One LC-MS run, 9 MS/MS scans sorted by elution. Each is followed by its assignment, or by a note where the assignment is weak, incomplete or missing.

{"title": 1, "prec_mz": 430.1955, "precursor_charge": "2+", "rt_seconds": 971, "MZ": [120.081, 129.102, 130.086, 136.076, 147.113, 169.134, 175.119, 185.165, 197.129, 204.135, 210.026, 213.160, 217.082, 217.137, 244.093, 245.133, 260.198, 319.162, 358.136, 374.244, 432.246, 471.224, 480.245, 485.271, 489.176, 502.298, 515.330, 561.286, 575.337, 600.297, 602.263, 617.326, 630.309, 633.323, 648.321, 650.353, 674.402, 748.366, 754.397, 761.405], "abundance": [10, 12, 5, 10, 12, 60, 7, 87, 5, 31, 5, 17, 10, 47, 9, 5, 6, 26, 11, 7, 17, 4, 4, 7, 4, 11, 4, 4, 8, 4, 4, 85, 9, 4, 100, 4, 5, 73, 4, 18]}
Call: ESYFEGK
Posterior probability: 90%
Monoisotopic mass: 858.3759 Da
Peak labels: [(120.081, "F immonium"), (129.102, "y(1)-H2O+"), (130.086, "y(1)-NH3+"), (136.076, "Y immonium"), (147.113, "y(1)+"), (204.135, "y(2)+"), (217.082, "b(2)+"), (480.245, "y(4)+")]

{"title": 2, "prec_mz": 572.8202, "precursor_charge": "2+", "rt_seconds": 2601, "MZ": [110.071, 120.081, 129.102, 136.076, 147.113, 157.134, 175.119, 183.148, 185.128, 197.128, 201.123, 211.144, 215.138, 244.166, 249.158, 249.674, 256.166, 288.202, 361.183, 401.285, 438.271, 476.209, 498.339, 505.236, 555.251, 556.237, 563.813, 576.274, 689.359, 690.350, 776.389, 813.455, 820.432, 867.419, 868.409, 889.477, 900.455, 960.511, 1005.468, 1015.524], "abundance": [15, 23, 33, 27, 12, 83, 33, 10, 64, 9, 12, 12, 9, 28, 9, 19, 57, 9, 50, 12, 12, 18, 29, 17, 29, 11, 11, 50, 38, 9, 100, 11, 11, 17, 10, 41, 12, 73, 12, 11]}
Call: AIALSLAESNR
Posterior probability: 99%
Monoisotopic mass: 1143.6248 Da
Peak labels: [(157.134, "a(2)+"), (175.119, "y(1)+"), (185.128, "b(2)+"), (201.123, "LS internal"), (256.166, "b(3)+"), (438.271, "b(5)-H2O+"), (505.236, "y(4)+"), (563.813, "parent-H2O++"), (576.274, "y(5)+"), (689.359, "y(6)+"), (776.389, "y(7)+"), (889.477, "y(8)+"), (960.511, "y(9)+")]

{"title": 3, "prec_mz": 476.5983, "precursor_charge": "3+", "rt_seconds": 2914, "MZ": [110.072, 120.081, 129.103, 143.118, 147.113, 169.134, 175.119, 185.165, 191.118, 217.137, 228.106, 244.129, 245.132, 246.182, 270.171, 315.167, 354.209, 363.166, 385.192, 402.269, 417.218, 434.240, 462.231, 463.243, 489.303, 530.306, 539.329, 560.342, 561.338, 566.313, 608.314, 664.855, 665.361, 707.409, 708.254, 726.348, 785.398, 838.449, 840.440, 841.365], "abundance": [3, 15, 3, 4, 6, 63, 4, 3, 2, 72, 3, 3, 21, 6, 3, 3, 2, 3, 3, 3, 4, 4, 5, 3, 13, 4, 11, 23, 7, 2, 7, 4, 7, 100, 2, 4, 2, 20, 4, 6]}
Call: VLDRDWLLQNR
Posterior probability: 90%
Monoisotopic mass: 1426.7681 Da
Peak labels: [(175.119, "y(1)+"), (185.165, "a(2)+"), (417.218, "y(3)+"), (530.306, "y(4)+"), (608.314, "y(9)++"), (664.855, "y(10)++"), (665.361, "y(10)++ M+1"), (785.398, "b(6)+")]
Probable co-eluting peptide: LMFASGVVK, 2+, precursor 476.27. Ions: y(1)+ 147.113, b(2)+ 245.132, y(2)+ 246.182, y(4)+ 402.269, y(5)+ 489.303, y(6)+ 560.342, y(7)+ 707.409, y(8)+ 838.449

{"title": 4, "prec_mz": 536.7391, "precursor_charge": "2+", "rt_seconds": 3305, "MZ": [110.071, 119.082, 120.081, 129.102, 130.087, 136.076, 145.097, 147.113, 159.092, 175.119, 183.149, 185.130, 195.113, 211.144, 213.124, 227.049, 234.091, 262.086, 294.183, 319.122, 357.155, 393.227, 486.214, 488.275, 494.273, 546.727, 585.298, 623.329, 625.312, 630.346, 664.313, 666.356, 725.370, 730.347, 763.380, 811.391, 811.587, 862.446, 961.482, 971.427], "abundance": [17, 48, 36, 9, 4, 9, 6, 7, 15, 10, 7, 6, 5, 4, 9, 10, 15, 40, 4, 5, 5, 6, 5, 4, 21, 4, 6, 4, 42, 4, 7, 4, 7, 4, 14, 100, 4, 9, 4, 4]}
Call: TC[Carbamidomethyl]WMTAFR
Posterior probability: 99%
Monoisotopic mass: 1071.4630 Da
Peak labels: [(120.081, "F immonium"), (159.092, "W immonium"), (175.119, "y(1)+"), (234.091, "a(2)+"), (262.086, "b(2)+"), (393.227, "y(3)+"), (486.214, "y(7)++"), (494.273, "y(4)+"), (625.312, "y(5)+"), (811.391, "y(6)+"), (971.427, "y(7)+")]

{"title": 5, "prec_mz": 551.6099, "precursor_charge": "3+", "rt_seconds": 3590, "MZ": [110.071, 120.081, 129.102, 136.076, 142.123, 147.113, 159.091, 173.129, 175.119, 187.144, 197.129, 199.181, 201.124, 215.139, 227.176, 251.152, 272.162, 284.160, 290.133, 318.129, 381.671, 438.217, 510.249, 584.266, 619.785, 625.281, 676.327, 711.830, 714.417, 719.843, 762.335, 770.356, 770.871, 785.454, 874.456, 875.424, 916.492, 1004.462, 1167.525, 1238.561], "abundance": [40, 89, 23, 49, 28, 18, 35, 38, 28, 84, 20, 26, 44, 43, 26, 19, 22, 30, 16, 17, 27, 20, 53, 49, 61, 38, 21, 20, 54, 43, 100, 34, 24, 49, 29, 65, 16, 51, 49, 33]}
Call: ITSLAYEIHDGMFR
Posterior probability: 99%
Monoisotopic mass: 1651.8028 Da
Peak labels: [(110.071, "H immonium"), (120.081, "F immonium"), (136.076, "Y immonium"), (173.129, "SL-CO internal"), (175.119, "y(1)+"), (187.144, "a(2)+"), (197.129, "b(2)-H2O+"), (201.124, "SL internal"), (215.139, "b(2)+"), (251.152, "IH internal"), (272.162, "SLA internal"), (284.160, "b(3)-H2O+"), (381.671, "y(6)++"), (438.217, "y(7)++"), (510.249, "y(4)+"), (584.266, "y(9)++"), (619.785, "y(10)++"), (625.281, "y(5)+"), (676.327, "y(11)++"), (719.843, "y(12)++"), (762.335, "y(6)+"), (875.424, "y(7)+"), (1004.462, "y(8)+"), (1167.525, "y(9)+"), (1238.561, "y(10)+")]

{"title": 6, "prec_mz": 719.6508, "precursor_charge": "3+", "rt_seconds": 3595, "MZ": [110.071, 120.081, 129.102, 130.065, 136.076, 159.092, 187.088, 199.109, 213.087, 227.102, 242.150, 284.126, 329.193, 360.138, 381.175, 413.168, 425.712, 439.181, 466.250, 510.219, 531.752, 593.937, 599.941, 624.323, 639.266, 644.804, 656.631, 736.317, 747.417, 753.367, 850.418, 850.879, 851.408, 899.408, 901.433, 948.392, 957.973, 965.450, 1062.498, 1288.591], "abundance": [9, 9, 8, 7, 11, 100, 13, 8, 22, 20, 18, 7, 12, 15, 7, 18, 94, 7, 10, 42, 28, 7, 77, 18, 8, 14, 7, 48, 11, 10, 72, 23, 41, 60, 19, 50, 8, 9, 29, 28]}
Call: [Acetyl]-MWPPDAEPEPDPESAHGPR
Posterior probability: 99%
Monoisotopic mass: 2155.9269 Da
Peak labels: [(110.071, "H immonium"), (159.092, "W immonium"), (199.109, "EP-CO internal"), (213.087, "PD internal"), (227.102, "EP internal"), (284.126, "PDA internal"), (329.193, "y(3)+"), (360.138, "b(2)+"), (381.175, "PPDA internal"), (413.168, "PDAE internal"), (425.712, "y(8)++"), (439.181, "b(3)-H2O+"), (466.250, "y(4)+"), (510.219, "PPDAE internal"), (531.752, "y(10)++"), (599.941, "y(17)+++"), (624.323, "y(6)+"), (639.266, "PDAEPE internal"), (644.804, "y(12)++"), (753.367, "y(7)+"), (850.418, "y(8)+"), (850.879, "y(16)++"), (899.408, "y(17)++"), (948.392, "b(8)-H2O+"), (965.450, "y(9)+"), (1062.498, "y(10)+"), (1288.591, "y(12)+")]

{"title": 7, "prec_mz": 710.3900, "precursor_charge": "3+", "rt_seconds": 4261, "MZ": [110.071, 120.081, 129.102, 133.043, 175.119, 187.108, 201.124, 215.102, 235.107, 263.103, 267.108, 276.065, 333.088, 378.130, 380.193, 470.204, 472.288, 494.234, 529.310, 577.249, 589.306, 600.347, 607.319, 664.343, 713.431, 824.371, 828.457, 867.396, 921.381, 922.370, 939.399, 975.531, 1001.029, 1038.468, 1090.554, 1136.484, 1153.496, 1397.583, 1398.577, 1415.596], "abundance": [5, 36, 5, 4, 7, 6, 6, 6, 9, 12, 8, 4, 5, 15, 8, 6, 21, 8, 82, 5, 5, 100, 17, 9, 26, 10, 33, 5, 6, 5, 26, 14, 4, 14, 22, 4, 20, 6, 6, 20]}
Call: KPLYWDLYGHVQQQLLK
Posterior probability: 60%
Other candidates: none of these, probability 40%
Peak labels: [(110.071, "H immonium"), (129.102, "y(1)-H2O+"), (1001.029, "y(16)++")]
Probable co-eluting peptide: EHINLGC[Carbamidomethyl]DVDFDIAGPSIR, 3+, precursor 710.01. Ions: y(1)+ 175.119, b(2)+ 267.108, b(3)+ 380.193, y(4)+ 472.288, b(4)+ 494.234, y(5)+ 529.310, y(6)+ 600.347, b(5)+ 607.319, b(6)+ 664.343, y(7)+ 713.431, b(7)+ 824.371, y(8)+ 828.457, b(8)+ 939.399, y(9)+ 975.531, b(9)+ 1038.468, y(10)+ 1090.554, b(10)+ 1153.496, b(12)+ 1415.596

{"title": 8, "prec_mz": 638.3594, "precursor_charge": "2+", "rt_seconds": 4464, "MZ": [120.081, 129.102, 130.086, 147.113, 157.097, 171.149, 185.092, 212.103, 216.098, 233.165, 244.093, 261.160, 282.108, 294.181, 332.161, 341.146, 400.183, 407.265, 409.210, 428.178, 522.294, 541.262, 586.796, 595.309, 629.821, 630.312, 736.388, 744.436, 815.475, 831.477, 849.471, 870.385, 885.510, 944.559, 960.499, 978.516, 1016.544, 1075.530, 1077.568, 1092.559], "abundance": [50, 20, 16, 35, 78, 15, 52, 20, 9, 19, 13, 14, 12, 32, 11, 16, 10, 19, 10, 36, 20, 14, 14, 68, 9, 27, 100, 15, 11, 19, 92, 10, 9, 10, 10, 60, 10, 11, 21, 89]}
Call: SPFLC[Carbamidomethyl]GILIQK
Posterior probability: 90%
Monoisotopic mass: 1274.7057 Da
Peak labels: [(120.081, "F immonium"), (129.102, "y(1)-H2O+"), (130.086, "y(1)-NH3+"), (147.113, "y(1)+"), (157.097, "a(2)+"), (185.092, "b(2)+"), (332.161, "b(3)+"), (831.477, "y(7)+"), (944.559, "y(8)+")]
Probable co-eluting peptide: SPNELVDDLFK, 2+, precursor 638.83. Ions: y(2)+ 294.181, y(3)+ 407.265, b(4)+ 428.178, y(4)+ 522.294, b(5)+ 541.262, y(6)+ 736.388, y(7)+ 849.471, b(8)+ 870.385, y(8)+ 978.516, y(9)+ 1092.559

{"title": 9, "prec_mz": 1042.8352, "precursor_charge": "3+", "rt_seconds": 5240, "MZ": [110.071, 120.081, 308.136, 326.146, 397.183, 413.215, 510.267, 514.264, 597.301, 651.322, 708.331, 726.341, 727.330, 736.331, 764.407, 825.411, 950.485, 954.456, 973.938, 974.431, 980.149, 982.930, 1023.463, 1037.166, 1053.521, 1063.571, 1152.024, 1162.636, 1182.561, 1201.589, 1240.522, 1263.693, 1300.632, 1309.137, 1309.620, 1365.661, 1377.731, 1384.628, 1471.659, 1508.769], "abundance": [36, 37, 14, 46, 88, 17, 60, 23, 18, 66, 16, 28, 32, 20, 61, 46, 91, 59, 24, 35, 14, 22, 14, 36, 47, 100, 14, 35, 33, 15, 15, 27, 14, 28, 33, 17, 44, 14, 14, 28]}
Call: STHALSEVEVESDSFMNTVLWLHTHLGS
Posterior probability: 99%
Monoisotopic mass: 3125.4764 Da
Peak labels: [(110.071, "H immonium"), (120.081, "F immonium"), (308.136, "b(3)-H2O+"), (326.146, "b(3)+"), (397.183, "b(4)+"), (413.215, "y(4)+"), (510.267, "b(5)+"), (514.264, "y(5)+"), (597.301, "b(6)+"), (651.322, "y(6)+"), (708.331, "b(7)-H2O+"), (726.341, "b(7)+"), (727.330, "b(14)-H2O++"), (736.331, "b(14)++"), (764.407, "y(7)+"), (825.411, "b(8)+"), (950.485, "y(8)+"), (954.456, "b(9)+"), (982.930, "b(18)++"), (1023.463, "b(19)-H2O++"), (1037.166, "parent-NH3+++"), (1053.521, "b(10)+"), (1063.571, "y(9)+"), (1162.636, "y(10)+"), (1182.561, "b(11)+"), (1263.693, "y(11)+"), (1365.661, "y(24)++"), (1377.731, "y(12)+"), (1384.628, "b(13)+"), (1471.659, "b(14)+"), (1508.769, "y(13)+")]

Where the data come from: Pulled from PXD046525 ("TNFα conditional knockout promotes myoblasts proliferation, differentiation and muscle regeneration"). Organism of origin: Mus musculus. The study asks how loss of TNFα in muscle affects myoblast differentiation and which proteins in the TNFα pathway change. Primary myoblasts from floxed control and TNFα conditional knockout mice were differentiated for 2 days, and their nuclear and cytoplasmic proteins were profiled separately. enzyme=trypsin. Instrument: Orbitrap Exploris 480; fragmentation: HCD.